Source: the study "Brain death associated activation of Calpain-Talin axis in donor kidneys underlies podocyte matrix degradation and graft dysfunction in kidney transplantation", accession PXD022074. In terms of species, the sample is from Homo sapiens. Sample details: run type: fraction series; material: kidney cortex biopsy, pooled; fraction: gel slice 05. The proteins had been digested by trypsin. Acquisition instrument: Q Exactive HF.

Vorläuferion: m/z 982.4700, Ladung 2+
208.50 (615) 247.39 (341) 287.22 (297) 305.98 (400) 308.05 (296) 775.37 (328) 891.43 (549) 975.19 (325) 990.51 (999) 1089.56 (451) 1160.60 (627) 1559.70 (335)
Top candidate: VGM[+15.9949]EGGQEAVVVELQC[+57.0215]SR (tentative, 60%)
Precursor neutral mass: 1962.925 Da
Interpreted peaks:
208.50 (615)[unassigned] 247.39 (341)[unassigned] 287.22 (297)[unassigned] 305.98 (400)[unassigned] 308.05 (296)[unassigned] 775.37 (328)[unassigned] 891.43 (549)[y7] 975.19 (325)[unassigned] 990.51 (999)[y8] 1089.56 (451)[y9] 1160.60 (627)[y10] 1559.70 (335)[unassigned]